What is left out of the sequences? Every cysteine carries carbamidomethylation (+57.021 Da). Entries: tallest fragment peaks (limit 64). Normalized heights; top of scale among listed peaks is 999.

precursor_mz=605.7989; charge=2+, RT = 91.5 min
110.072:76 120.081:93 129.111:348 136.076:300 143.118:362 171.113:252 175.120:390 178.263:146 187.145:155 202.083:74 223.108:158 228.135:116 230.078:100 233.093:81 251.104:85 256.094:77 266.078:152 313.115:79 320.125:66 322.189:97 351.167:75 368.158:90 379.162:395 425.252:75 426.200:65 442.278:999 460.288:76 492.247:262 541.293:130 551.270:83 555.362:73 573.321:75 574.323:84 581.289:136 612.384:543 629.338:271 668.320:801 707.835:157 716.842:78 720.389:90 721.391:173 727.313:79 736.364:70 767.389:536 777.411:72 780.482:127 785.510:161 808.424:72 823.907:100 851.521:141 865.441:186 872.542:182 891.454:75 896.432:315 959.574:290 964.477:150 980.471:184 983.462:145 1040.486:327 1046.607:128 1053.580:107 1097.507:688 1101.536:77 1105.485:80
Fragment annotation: 668.320: y5 | 1097.507: y10 | 767.389: y6 | 175.120: y1 | 143.118: a2 | 1040.486: y9 | 896.432: y7 | 171.113: b2 | 983.462: y8 | 581.289: y4 | 228.135: b3 | 322.189: y2 | 120.081: imm F | 202.083: internal GGS | 426.200: b5-H2O
Possible identities: {"LGGSEVSCVFR": 0.99}
Monoisotopic mass: 1209.5812 Da | Precursor error: +1.7 ppm | Share of listed intensity explained: 36% | Cleavages seen: 9 of 10 | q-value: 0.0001 | Protein match: Probable sugar ABC transporter, ATP-binding protein (RHE_PF00090, Q2JZK3) | Position in protein: 312-322 | Species: Rhizobium etli | Stretches of unproven order: C8-V9

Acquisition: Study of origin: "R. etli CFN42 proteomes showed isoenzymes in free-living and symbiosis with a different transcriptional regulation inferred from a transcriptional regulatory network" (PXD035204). Sample species: Rhizobium etli CFN 42. Sample conditions: strain: CFN42; material: free-living cells; setting: free-living culture; time: 6 h growth; medium: minimal medium with ammonium chloride and succinate. Protease for the digest: trypsin. The spectra come from LTQ, and fragmentation was by HCD.